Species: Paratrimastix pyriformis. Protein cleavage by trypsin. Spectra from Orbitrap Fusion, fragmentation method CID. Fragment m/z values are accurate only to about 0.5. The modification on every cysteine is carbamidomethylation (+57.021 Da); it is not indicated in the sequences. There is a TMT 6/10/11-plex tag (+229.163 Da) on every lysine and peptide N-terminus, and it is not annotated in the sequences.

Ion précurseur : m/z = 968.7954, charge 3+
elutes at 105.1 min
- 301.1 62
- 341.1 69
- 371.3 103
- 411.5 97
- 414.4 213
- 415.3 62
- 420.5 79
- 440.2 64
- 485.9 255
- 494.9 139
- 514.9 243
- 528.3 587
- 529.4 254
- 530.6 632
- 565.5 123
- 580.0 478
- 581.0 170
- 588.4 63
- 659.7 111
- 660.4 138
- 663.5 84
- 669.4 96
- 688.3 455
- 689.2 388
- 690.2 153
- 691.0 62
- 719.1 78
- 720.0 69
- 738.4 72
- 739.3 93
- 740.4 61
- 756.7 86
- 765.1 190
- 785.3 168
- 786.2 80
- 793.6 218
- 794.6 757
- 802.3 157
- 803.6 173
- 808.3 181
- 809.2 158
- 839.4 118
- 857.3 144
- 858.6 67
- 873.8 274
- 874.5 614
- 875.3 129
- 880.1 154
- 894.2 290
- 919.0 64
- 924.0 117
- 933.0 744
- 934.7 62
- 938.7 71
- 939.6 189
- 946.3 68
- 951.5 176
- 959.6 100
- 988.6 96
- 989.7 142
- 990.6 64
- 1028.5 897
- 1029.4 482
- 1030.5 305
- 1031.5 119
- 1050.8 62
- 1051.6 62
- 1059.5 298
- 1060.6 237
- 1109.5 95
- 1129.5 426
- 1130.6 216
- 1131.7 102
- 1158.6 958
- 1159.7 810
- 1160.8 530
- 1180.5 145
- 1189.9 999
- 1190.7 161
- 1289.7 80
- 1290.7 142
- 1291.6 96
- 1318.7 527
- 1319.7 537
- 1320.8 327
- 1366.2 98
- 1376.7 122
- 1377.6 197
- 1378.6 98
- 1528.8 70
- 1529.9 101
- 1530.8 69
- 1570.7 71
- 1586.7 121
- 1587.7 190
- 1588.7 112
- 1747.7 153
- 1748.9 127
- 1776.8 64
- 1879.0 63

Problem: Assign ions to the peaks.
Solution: {"528.3": "y4", "688.3": "y5 +C", "802.3": "y6 +N", "1028.5": "y8 +PE", "514.9": "y8²⁺", "1129.5": "y9 +T", "1289.7": "y10 +C", "1376.7": "y11 +S", "1586.7": "y13 +PL", "873.8": "y14²⁺ +C", "301.1": "b1 +A", "414.4": "b2 +L", "669.4": "b5 +PSA", "988.6": "b8 +STM", "494.9": "b8²⁺", "1059.5": "b9 +A", "1158.6": "b10 +V", "580.0": "b10²⁺", "1318.7": "b11 +C", "1528.8": "b13 +PL", "765.1": "b13²⁺", "808.3": "b14²⁺ +S", "738.4": "b6-H2O", "839.4": "b7-H2O", "1290.7": "a11", "1109.5": "b19²⁺ or y19-H2O²⁺", "415.3": "b2 isotope", "529.4": "y4 isotope", "1029.4": "y8 isotope", "1060.6": "b9 isotope", "1130.6": "y9 isotope", "1159.7": "b10 isotope", "1319.7": "b11 isotope"}

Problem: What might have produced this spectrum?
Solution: ALPSASTMAVCPLSCTPENCPQQR
Confidence: 99%

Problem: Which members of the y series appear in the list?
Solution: y4, y5, y6, y8, y9, y10, y11, y13 and y14.

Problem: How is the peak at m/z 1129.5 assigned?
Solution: The identity of the m/z 1129.5 peak is y9: the last 9 residues (TPENCPQQR), charge 1+.

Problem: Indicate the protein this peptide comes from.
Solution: Cation Diffusion Facilitator (PAPYR_6479, A0ABQ8UFA7), residues 397 to 420.

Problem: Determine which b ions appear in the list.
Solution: b1, b2, b5, b8, b9, b10, b11, b13 and b14.